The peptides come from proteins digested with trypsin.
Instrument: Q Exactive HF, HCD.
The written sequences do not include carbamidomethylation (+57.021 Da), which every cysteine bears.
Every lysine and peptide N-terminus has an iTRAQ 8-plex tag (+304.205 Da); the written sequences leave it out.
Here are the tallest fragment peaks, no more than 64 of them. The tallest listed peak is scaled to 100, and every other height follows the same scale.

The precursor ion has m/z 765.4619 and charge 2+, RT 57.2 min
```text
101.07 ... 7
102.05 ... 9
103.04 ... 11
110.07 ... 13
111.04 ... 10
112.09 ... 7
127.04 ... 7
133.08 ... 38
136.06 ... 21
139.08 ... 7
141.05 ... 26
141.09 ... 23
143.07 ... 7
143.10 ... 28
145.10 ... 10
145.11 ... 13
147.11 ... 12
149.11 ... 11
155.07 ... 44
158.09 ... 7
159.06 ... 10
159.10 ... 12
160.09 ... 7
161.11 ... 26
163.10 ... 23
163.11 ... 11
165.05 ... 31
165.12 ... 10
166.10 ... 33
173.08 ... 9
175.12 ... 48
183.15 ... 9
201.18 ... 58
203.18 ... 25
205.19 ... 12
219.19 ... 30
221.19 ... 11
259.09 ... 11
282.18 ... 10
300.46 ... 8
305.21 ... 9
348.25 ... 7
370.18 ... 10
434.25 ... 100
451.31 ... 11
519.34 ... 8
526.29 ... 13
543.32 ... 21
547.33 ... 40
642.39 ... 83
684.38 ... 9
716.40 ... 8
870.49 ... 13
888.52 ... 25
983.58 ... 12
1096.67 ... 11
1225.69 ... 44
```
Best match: EIIIDVPLASR
Confidence in the match: very high
PTMs: only the fixed ones
Elemental formula: C62[13C]7H120N17[15N]O20
Theoretical neutral mass: 1528.9131 Da
Backbone bonds with an ion: 6 of 10
Neutral mass: 1528.909 Da
Order not shown by the fragments: I4-D5, P7-S10
Peak annotations: Imm-E at 102.05; Imm-R-17 at 112.09; y1-17 at 158.09; y1 at 175.12; int PLA at 282.18; b1 at 434.25; a2 at 519.34; y5-17 at 526.29; y5 at 543.32; b2 at 547.33; y6 at 642.39; y8 at 870.49; b5 at 888.52; y9 at 983.58; y10 at 1096.67